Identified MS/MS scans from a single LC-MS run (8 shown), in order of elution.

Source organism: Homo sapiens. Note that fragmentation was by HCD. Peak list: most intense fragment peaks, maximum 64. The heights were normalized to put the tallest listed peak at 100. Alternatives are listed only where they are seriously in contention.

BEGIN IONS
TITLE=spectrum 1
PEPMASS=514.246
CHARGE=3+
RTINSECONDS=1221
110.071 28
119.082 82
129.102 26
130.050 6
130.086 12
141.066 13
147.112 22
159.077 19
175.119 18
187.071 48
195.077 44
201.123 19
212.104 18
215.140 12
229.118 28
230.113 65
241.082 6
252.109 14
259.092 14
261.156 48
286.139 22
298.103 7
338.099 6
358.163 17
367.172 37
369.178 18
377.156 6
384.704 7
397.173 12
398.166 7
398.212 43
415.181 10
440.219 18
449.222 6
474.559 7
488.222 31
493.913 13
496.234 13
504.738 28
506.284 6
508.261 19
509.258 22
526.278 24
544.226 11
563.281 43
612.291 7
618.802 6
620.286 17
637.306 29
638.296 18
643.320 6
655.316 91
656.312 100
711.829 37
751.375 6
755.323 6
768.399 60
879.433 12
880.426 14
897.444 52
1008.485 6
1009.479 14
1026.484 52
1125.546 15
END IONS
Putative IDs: {"TQGEVEEIEQHNK": 0.99}
Annotated peaks: 656.312 = y11++, 655.316 = y5, 230.113 = b2, 768.399 = y6, 1026.484 = y8, 897.444 = y7, 187.071 = int. GE, 261.156 = y2, 398.212 = y3, 563.281 = y9++, 711.829 = y12-NH3++, 637.306 = y5-H2O, 229.118 = int. EV, 504.738 = y8-H2O++, 110.071 = immonium H, 129.102 = y1-H2O, 526.278 = y4, 147.112 = y1, 286.139 = int. GEV, 159.077 = int. GE-CO, 201.123 = int. EV-CO, 508.261 = y4-H2O, 212.104 = b2-H2O, 440.219 = y7-H2O++, 638.296 = y5-NH3, 358.163 = int. EVE, 1125.546 = y9, 259.092 = int. EE, 880.426 = y7-NH3, 252.109 = int. HN, 130.086 = y1-NH3, 879.433 = y7-H2O, 415.181 = int. GEVE, 398.166 = b4-H2O, 384.704 = y6++, 751.375 = y6-NH3, 1008.485 = y8-H2O, 755.323 = b7-H2O, 449.222 = y7++, 241.082 = int. EE-H2O, 618.802 = y10-H2O++

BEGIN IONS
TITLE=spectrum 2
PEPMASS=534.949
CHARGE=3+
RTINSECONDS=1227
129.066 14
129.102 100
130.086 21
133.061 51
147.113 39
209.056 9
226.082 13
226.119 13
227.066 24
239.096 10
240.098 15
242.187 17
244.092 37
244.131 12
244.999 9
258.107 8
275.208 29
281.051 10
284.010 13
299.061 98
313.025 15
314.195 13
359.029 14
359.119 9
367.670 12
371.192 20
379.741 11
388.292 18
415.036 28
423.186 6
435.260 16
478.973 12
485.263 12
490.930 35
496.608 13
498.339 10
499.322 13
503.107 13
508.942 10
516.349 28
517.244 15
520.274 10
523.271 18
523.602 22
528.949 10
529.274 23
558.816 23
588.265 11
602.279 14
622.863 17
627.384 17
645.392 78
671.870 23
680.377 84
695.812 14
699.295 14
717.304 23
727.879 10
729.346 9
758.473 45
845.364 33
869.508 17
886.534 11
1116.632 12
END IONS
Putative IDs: {"DQDKTEQLEQLKK": 0.99}
Annotated peaks: 129.102 = y1-H2O, 680.377 = y11++, 645.392 = y5, 758.473 = y6, 147.113 = y1, 244.092 = b2, 845.364 = b7, 275.208 = y2, 516.349 = y4, 227.066 = b2-NH3, 529.274 = precursor-NH3+++, 671.870 = y11-NH3++, 558.816 = y9++, 717.304 = b6, 130.086 = y1-NH3, 371.192 = int. EQL, 388.292 = y3, 622.863 = y10++, 627.384 = y5-H2O, 242.187 = int. LK, 869.508 = y7-NH3, 435.260 = y7-NH3++, 240.098 = int. EQ-H2O, 699.295 = b6-H2O, 226.082 = b2-H2O, 496.608 = y12+++, 499.322 = y4-NH3, 314.195 = y5-H2O++, 1116.632 = y9, 244.131 = int. DK, 379.741 = y6++, 886.534 = y7, 588.265 = b5, 528.949 = precursor-H2O+++, 498.339 = y4-H2O, 359.119 = b3, 258.107 = int. EQ, 423.186 = b7++

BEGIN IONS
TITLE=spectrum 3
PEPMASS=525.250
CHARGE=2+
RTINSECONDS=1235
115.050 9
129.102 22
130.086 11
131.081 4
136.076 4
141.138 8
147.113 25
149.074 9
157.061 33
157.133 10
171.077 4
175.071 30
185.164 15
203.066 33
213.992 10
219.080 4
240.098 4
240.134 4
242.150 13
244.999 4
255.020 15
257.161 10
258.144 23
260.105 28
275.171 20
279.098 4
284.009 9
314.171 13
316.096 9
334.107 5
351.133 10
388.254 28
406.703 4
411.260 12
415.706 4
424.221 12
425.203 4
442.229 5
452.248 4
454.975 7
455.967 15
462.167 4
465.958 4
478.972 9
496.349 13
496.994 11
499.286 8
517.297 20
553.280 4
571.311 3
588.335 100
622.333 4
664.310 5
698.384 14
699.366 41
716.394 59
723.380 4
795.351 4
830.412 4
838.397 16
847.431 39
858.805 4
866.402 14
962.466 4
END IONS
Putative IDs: {"SDMQAELQK": 0.99}
Annotated peaks: 588.335 = y5, 716.394 = y6, 699.366 = y6-NH3, 847.431 = y7, 203.066 = b2, 175.071 = a2, 260.105 = int. MQ, 388.254 = y3, 147.113 = y1, 258.144 = y2-NH3, 129.102 = y1-H2O, 275.171 = y2, 517.297 = y4, 698.384 = y6-H2O, 314.171 = int. AEL, 242.150 = int. LQ, 424.221 = y7++, 130.086 = y1-NH3, 257.161 = y2-H2O, 316.096 = b3-H2O, 499.286 = y4-H2O, 334.107 = b3, 442.229 = int. QAEL, 962.466 = y8, 415.706 = y7-NH3++, 462.167 = b4, 830.412 = y7-NH3, 571.311 = y5-NH3

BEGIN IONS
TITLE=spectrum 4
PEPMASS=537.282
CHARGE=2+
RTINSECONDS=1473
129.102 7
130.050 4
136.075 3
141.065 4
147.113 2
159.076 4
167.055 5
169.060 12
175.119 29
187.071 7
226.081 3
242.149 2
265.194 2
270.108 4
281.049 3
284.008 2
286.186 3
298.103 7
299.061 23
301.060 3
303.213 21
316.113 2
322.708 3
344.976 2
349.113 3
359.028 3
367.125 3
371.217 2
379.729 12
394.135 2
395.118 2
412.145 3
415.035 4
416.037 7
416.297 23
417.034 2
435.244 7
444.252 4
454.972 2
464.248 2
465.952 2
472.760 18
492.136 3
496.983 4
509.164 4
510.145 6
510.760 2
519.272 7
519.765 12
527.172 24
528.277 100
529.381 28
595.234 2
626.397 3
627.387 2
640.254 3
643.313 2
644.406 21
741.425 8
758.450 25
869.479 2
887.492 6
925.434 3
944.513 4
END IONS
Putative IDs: {"EGENDLLKR": 0.99}
Annotated peaks: 528.277 = precursor-H2O++, 175.119 = y1, 529.381 = y4, 758.450 = y6, 527.172 = b5-H2O, 416.297 = y3, 303.213 = y2, 644.406 = y5, 472.760 = y8++, 379.729 = y6++, 169.060 = b2-H2O, 741.425 = y6-NH3, 435.244 = y7-H2O++, 187.071 = b2, 298.103 = b3-H2O, 887.492 = y7, 944.513 = y8, 444.252 = y7++, 159.076 = a2, 412.145 = b4-H2O, 640.254 = b6-H2O, 286.186 = y2-NH3, 626.397 = y5-H2O, 322.708 = y5++, 265.194 = y4++, 869.479 = y7-H2O, 464.248 = y8-NH3++, 316.113 = b3, 371.217 = y6-NH3++

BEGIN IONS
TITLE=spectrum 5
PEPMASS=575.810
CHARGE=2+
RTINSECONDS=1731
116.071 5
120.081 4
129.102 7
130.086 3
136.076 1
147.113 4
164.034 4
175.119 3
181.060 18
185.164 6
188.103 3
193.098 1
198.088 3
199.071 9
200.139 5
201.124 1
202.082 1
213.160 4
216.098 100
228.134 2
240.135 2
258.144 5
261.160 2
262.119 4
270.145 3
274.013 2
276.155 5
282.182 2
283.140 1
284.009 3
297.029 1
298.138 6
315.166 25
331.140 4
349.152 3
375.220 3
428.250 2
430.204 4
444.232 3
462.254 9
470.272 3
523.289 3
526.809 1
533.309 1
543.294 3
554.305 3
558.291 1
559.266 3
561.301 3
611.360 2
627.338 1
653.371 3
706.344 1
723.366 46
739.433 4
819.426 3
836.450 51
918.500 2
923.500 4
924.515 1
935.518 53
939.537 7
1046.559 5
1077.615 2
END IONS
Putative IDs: {"SQVIFNSVEK": 0.99}
Annotated peaks: 216.098 = b2, 935.518 = y8, 836.450 = y7, 723.366 = y6, 315.166 = b3, 462.254 = y4, 199.071 = b2-NH3, 129.102 = y1-H2O, 185.164 = int. VI-CO, 298.138 = b3-NH3, 258.144 = y2-H2O, 276.155 = y2, 1046.559 = y9-NH3, 200.139 = int. QV-CO, 147.113 = y1, 213.160 = int. VI, 331.140 = int. FNS-H2O, 120.081 = immonium F, 262.119 = int. FN, 198.088 = b2-H2O, 559.266 = y5-NH3, 188.103 = a2, 523.289 = y9-H2O++, 819.426 = y7-NH3, 349.152 = int. FNS, 375.220 = y3, 130.086 = y1-NH3, 261.160 = int. IF, 918.500 = y8-NH3, 428.250 = b4, 228.134 = int. QV, 706.344 = y6-NH3, 202.082 = int. NS, 558.291 = b5-NH3

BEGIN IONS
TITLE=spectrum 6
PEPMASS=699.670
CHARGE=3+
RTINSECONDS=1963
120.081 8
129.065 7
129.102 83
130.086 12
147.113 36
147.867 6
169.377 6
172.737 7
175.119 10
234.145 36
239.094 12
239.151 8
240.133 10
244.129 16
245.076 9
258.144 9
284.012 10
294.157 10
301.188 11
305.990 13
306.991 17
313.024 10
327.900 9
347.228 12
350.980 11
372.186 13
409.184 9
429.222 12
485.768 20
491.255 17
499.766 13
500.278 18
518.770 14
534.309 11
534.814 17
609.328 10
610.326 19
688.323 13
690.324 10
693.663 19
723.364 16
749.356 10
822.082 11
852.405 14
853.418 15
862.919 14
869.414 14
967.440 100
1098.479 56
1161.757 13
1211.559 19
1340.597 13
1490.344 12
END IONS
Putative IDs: {"[Acetyl]-AMKKQQELMDENFDLSK": 0.99}
Annotated peaks: 967.440 = y8, 129.102 = y1-H2O, 1098.479 = y9, 147.113 = y1, 234.145 = y2, 1211.559 = y10, 693.663 = precursor-H2O+++, 500.278 = b8++, 491.255 = b8-H2O++, 723.364 = y6, 862.919 = y14++, 852.405 = y7, 869.414 = b7-NH3, 1340.597 = y11, 347.228 = y3, 130.086 = y1-NH3, 609.328 = y5, 245.076 = int. DE, 120.081 = immonium F

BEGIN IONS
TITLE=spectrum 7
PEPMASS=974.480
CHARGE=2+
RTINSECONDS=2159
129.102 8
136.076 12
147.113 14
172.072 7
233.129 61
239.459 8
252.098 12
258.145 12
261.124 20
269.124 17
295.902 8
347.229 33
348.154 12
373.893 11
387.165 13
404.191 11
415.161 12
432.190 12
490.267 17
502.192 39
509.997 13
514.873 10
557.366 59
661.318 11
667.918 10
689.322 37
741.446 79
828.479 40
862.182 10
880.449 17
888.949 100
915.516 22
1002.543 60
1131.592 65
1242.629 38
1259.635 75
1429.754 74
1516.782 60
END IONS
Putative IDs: {"GNPYSGIQESSSPSPLSIK": 0.90}
Annotated peaks: 888.949 = y17++, 741.446 = y7, 1259.635 = y12, 1429.754 = y14, 1131.592 = y11, 233.129 = int. PY-CO, 1002.543 = y10, 1516.782 = y15, 557.366 = y5, 828.479 = y8, 502.192 = b5-NH3, 1242.629 = y12-NH3, 689.322 = b7, 347.229 = y3, 915.516 = y9, 261.124 = int. PY, 269.124 = b3, 880.449 = y17-NH3++, 147.113 = y1, 415.161 = b4-NH3, 432.190 = b4, 348.154 = int. PYS, 252.098 = b3-NH3, 258.145 = int. SGI, 136.076 = immonium Y, 404.191 = a4, 129.102 = y1-H2O, 172.072 = b2

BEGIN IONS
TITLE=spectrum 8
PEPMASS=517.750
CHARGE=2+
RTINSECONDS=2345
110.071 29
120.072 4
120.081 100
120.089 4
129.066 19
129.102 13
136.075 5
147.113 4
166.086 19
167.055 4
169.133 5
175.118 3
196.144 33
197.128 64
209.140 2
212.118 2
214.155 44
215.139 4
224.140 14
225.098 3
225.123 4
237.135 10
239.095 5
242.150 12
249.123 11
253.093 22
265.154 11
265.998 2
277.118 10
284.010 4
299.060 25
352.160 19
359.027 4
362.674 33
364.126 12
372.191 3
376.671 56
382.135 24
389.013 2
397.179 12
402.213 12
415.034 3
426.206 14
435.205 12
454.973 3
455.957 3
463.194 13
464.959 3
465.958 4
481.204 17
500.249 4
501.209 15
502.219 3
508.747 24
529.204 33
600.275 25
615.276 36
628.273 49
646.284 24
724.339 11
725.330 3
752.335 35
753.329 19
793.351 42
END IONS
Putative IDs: {"QIFEDHVF": 0.98}
Annotated peaks: 120.081 = immonium F, 376.671 = b6-H2O++, 628.273 = y5-H2O, 214.155 = a2, 793.351 = y6, 615.276 = b5-H2O, 752.335 = b6-H2O, 529.204 = int. FEDH, 110.071 = immonium H, 508.747 = precursor-H2O++, 646.284 = y5, 382.135 = int. EDH, 253.093 = int. DH, 166.086 = y1, 352.160 = int. DHV, 481.204 = int. EDHV, 426.206 = b7-H2O++, 224.140 = b2-H2O, 402.213 = y3, 364.126 = int. EDH-H2O, 397.179 = y6++, 242.150 = b2, 249.123 = int. FE-CO, 265.154 = y2, 237.135 = int. HV, 277.118 = int. FE, 500.249 = b4-H2O, 225.123 = b2-NH3, 225.098 = int. DH-CO, 372.191 = b3-NH3, 209.140 = int. HV-CO